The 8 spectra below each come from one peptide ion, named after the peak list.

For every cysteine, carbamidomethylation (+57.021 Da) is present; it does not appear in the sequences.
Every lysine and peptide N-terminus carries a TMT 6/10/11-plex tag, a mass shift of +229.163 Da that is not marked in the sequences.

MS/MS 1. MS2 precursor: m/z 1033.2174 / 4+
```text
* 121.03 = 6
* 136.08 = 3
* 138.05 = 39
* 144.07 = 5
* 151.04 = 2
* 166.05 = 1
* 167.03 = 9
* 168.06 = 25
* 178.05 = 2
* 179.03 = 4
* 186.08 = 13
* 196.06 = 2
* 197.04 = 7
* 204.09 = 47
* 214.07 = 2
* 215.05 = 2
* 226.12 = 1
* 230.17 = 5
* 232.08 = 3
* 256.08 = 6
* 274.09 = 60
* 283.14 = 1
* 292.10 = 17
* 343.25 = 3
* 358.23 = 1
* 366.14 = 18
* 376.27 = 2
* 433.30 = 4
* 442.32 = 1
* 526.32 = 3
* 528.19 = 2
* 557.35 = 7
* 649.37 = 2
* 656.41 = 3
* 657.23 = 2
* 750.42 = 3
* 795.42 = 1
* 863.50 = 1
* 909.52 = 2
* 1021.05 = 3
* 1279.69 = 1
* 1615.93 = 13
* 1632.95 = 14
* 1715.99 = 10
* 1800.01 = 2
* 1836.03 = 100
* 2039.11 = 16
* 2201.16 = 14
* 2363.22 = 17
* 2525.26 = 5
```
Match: IVDVN(HexNAc4Hex5NeuAc3)LTSEGK as its M+1 isotope
Estimated probability: 0.90
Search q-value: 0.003 | Species: Homo sapiens
Peak labels: y1+ at 376.27 | y2+ at 433.30 | y4+ at 649.37 | y5+ at 750.42 | y6+ at 863.50 | b1+ at 343.25 | b2+ at 442.32 | b3+ at 557.35 | b4+ at 656.41 | HexNAc fragment at 138.05 | HexNAc fragment at 144.07 | HexNAc-2H2O at 168.06 | HexNAc-H2O at 186.08 | HexNAc at 204.09 | NeuAc-H2O at 274.09 | NeuAc at 292.10 | HexHexNAc at 366.14 | Hex2HexNAc at 528.19 | HexHexNAcNeuAc at 657.23 | Y0+ at 1632.95 | Y1+ at 1836.03 | Y2+ at 2039.11 | Y3+ at 2201.16 | Y4+ at 2363.22 | Y5+ at 2525.26 | whole tag at 230.17

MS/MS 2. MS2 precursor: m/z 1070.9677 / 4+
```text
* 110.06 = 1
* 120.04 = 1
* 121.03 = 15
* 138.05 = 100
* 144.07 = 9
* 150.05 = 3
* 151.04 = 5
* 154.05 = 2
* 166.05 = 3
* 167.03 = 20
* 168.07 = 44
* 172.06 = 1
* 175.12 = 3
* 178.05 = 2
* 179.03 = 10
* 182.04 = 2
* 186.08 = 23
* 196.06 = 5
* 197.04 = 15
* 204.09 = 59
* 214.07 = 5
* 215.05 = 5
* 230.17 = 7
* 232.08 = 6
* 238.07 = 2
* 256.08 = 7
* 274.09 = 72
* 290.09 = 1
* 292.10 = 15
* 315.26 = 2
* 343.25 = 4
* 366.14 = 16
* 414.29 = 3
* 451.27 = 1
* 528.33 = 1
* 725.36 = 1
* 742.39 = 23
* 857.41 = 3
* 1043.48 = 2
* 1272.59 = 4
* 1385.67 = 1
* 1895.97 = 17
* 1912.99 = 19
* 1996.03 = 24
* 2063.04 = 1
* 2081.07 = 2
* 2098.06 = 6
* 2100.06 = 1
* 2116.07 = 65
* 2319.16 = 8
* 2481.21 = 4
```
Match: LAN(HexNAc4Hex6NeuAc2)LTQGEDQYYLR as its M+1 isotope
Estimated probability: 0.90
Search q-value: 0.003 | Species: Homo sapiens
Peak labels: y1+ at 175.12 | y3+ at 451.27 | y5+ at 742.39 | y6+ at 857.41 | y8+ at 1043.48 | y10+ at 1272.59 | y11+ at 1385.67 | b1+ at 343.25 | b2+ at 414.29 | b3+ at 528.33 | y5-NH3+ at 725.36 | a1+ at 315.26 | HexNAc fragment at 138.05 | HexNAc fragment at 144.07 | HexNAc-2H2O at 168.07 | HexNAc-H2O at 186.08 | HexNAc at 204.09 | NeuAc-H2O at 274.09 | NeuAc at 292.10 | HexHexNAc at 366.14 | Y0+ at 1912.99 | Y1+ at 2116.07 | Y2+ at 2319.16 | Y3+ at 2481.21 | whole tag at 230.17

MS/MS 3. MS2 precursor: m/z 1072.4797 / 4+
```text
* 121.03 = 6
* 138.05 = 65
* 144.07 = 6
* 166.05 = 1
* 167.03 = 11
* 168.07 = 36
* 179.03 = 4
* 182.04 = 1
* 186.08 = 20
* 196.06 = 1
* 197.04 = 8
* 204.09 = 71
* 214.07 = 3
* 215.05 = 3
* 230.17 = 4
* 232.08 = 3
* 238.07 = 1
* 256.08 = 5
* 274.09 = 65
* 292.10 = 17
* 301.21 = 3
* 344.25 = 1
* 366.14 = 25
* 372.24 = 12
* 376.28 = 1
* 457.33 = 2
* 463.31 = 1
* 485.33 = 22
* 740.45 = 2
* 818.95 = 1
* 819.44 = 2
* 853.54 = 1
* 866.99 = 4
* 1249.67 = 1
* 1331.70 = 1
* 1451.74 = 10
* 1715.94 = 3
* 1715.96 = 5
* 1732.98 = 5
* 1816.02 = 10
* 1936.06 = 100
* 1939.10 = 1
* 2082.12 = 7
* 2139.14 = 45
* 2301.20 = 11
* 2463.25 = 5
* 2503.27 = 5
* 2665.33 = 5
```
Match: AAIPSALDTN(HexNAc5Hex5Fuc1NeuAc2)SSK
Estimated probability: 0.90
Precursor error: +0.6 ppm | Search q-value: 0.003 | Species: Homo sapiens
Peak labels: y1+ at 376.28 | y2+ at 463.31 | b1+ at 301.21 | b2+ at 372.24 | b3+ at 485.33 | b6+ at 740.45 | b7+ at 853.54 | a2+ at 344.25 | a3+ at 457.33 | HexNAc fragment at 138.05 | HexNAc fragment at 144.07 | HexNAc-2H2O at 168.07 | HexNAc-H2O at 186.08 | HexNAc at 204.09 | NeuAc-H2O at 274.09 | NeuAc at 292.10 | HexHexNAc at 366.14 | Y0++ at 866.99 | Y0+ at 1732.98 | Y1+ at 1936.06 | Y1+Fuc+ at 2082.12 | Y2+ at 2139.14 | Y3+ at 2301.20 | Y4+ at 2463.25 | whole tag at 230.17

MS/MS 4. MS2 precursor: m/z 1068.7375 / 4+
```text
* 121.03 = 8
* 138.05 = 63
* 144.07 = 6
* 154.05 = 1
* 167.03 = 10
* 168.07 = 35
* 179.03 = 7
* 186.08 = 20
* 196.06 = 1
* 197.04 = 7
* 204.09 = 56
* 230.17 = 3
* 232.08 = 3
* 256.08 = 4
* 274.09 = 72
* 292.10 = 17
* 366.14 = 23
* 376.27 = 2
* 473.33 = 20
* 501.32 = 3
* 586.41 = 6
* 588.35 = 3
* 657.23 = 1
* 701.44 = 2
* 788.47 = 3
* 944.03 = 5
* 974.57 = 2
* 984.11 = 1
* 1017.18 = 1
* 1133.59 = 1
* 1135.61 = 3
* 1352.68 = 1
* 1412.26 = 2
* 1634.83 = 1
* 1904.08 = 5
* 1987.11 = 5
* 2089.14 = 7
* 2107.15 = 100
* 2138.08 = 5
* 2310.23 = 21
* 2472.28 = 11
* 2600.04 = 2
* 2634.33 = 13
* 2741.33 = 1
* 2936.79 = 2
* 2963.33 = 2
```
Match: ATVSIN(HexNAc4Hex6NeuAc2)DSVSDLPK as its M+1 isotope
Estimated probability: 0.90
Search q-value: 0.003 | Species: Homo sapiens
Peak labels: y1+ at 376.27 | y2+ at 473.33 | y3+ at 586.41 | y5+ at 788.47 | y7+ at 974.57 | b3+ at 501.32 | b4+ at 588.35 | b5+ at 701.44 | HexNAc fragment at 138.05 | HexNAc fragment at 144.07 | HexNAc-2H2O at 168.07 | HexNAc-H2O at 186.08 | HexNAc at 204.09 | NeuAc-H2O at 274.09 | NeuAc at 292.10 | HexHexNAc at 366.14 | HexHexNAcNeuAc at 657.23 | Y0+ at 1904.08 | Y1+ at 2107.15 | Y2+ at 2310.23 | Y3+ at 2472.28 | Y4+ at 2634.33 | whole tag at 230.17

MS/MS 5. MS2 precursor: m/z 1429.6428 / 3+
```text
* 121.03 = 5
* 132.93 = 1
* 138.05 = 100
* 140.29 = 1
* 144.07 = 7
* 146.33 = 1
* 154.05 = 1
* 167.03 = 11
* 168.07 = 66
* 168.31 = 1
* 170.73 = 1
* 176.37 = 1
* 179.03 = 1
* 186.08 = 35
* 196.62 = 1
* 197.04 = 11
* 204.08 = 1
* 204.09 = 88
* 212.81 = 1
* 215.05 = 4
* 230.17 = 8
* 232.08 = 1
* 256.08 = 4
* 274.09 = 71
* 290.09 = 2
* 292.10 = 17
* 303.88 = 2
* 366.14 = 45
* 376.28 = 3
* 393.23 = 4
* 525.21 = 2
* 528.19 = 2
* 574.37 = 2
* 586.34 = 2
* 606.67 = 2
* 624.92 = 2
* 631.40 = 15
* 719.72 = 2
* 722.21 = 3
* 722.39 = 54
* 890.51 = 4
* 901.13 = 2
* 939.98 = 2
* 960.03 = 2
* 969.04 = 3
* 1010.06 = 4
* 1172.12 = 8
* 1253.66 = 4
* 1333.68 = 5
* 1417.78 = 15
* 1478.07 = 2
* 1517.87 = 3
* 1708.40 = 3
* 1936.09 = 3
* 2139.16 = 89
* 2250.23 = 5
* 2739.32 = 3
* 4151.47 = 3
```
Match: YTLDPNITSAGPTK with an N-glycan of about 2351 Da, composition not settled
Estimated probability: 0.90
Peak labels: y1+ at 376.28 | y3+ at 574.37 | y4+ at 631.40 | y7+ at 890.51 | b1+ at 393.23 | b4+ at 722.39 | HexNAc fragment at 138.05 | HexNAc fragment at 144.07 | HexNAc-2H2O at 168.07 | HexNAc-H2O at 186.08 | HexNAc at 204.09 | HexHexNAc at 366.14 | Hex2HexNAc at 528.19 | Y4++ at 1333.68 | Y0+ at 1936.09 | Y1+ at 2139.16 | whole tag at 230.17

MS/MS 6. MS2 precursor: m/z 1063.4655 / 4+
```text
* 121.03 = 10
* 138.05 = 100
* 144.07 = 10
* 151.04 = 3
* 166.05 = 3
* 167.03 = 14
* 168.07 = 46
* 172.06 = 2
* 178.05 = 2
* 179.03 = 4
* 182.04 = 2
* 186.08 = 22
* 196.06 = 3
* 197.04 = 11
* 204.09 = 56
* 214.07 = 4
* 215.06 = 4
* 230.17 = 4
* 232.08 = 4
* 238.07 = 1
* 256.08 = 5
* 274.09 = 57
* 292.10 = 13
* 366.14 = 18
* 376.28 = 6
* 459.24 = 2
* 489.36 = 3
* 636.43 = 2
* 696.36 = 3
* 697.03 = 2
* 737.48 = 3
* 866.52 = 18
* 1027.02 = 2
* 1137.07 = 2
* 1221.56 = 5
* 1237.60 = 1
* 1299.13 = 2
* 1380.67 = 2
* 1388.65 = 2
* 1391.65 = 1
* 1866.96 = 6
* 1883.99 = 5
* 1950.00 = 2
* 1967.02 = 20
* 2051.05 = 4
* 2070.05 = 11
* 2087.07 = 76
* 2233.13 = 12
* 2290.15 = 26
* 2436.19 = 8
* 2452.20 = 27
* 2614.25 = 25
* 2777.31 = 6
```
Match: NDRNSSDETFLK carrying about 2367 Da of N-glycan of unsettled composition
Estimated probability: 0.90
Peak labels: y1+ at 376.28 | y2+ at 489.36 | y3+ at 636.43 | y4+ at 737.48 | y5+ at 866.52 | b2+ at 459.24 | HexNAc fragment at 138.05 | HexNAc fragment at 144.07 | HexNAc-2H2O at 168.07 | HexNAc-H2O at 186.08 | HexNAc at 204.09 | NeuAc-H2O at 274.09 | NeuAc at 292.10 | HexHexNAc at 366.14 | Y1+++ at 696.36 | Y5++ at 1388.65 | Y0+ at 1883.99 | Y1+ at 2087.07 | Y2+ at 2290.15 | Y3+ at 2452.20 | Y4+ at 2614.25 | whole tag at 230.17

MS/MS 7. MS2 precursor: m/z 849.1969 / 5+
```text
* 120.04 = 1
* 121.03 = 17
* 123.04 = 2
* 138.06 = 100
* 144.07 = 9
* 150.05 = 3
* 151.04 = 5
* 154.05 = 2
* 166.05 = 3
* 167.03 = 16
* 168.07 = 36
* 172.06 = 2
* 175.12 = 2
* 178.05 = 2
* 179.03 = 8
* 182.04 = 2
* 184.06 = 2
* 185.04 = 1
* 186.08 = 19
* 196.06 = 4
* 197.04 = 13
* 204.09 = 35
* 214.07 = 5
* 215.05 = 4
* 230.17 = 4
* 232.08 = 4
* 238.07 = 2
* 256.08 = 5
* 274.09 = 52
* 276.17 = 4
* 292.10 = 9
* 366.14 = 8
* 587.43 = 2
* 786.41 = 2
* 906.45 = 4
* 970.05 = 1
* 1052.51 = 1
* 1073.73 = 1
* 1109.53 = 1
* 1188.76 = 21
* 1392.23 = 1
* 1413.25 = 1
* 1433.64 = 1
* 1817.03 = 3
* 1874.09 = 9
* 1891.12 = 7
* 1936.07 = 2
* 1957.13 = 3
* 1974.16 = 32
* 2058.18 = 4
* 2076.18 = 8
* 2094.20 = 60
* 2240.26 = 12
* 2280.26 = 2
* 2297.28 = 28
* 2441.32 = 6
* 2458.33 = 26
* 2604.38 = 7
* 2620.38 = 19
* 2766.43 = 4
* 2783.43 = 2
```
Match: KKEDALN(HexNAc4Hex5Fuc1NeuAc2)ETR
Estimated probability: 0.90
Precursor error: +0.8 ppm | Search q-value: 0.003 | Species: Homo sapiens
Peak labels: y1+ at 175.12 | y2+ at 276.17 | b1+ at 587.43 | b3+ at 1073.73 | b4+ at 1188.76 | HexNAc fragment at 138.06 | HexNAc fragment at 144.07 | HexNAc-2H2O at 168.07 | HexNAc-H2O at 186.08 | HexNAc at 204.09 | NeuAc-H2O at 274.09 | NeuAc at 292.10 | HexHexNAc at 366.14 | Y5++ at 1392.23 | Y0+ at 1891.12 | Y1+ at 2094.20 | Y1+Fuc+ at 2240.26 | Y2+ at 2297.28 | Y5+ at 2783.43 | whole tag at 230.17

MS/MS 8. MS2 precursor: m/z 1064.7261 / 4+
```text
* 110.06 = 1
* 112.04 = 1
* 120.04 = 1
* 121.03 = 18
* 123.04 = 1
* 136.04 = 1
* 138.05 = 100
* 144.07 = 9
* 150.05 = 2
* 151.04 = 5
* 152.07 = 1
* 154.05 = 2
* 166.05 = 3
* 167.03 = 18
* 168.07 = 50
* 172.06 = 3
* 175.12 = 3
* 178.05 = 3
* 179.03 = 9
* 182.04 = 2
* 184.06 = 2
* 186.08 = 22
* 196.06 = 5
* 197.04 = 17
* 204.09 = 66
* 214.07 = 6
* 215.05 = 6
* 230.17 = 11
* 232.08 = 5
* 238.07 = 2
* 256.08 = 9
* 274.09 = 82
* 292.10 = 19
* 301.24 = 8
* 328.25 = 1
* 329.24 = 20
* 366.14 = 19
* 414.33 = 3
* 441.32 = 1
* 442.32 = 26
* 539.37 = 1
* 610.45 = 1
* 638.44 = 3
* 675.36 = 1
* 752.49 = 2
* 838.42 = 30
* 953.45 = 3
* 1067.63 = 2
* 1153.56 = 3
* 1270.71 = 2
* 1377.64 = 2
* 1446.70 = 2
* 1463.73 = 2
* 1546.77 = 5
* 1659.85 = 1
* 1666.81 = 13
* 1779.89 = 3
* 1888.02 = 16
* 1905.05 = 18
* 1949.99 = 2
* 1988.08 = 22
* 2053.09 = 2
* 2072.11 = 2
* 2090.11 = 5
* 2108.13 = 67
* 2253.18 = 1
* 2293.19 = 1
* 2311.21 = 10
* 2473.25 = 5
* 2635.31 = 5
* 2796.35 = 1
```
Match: VLPVNVTDYCQLVR with an N-glycan of about 2351 Da, composition not settled
Estimated probability: 0.90
Peak labels: y1+ at 175.12 | y5+ at 675.36 | y6+ at 838.42 | y7+ at 953.45 | y9+ at 1153.56 | y12+ at 1463.73 | b1+ at 329.24 | b2+ at 442.32 | b3+ at 539.37 | b4+ at 638.44 | b5+ at 752.49 | b8+ at 1067.63 | y12-NH3+ at 1446.70 | a1+ at 301.24 | a2+ at 414.33 | a4+ at 610.45 | HexNAc fragment at 138.05 | HexNAc fragment at 144.07 | HexNAc-2H2O at 168.07 | HexNAc-H2O at 186.08 | HexNAc at 204.09 | NeuAc-H2O at 274.09 | NeuAc at 292.10 | HexHexNAc at 366.14 | Y0+ at 1905.05 | Y1+ at 2108.13 | Y2+ at 2311.21 | Y3+ at 2473.25 | Y4+ at 2635.31 | whole tag at 230.17

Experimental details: Material from Homo sapiens was analysed. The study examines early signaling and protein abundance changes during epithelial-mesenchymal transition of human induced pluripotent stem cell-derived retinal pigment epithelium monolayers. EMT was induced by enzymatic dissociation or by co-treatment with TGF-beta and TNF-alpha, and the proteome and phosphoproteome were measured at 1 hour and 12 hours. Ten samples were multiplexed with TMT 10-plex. Digestion of the proteins employed trypsin. Instrument of acquisition: Q Exactive. Processing: isotope clusters collapsed and converted to charge 1; other peaks left as measured.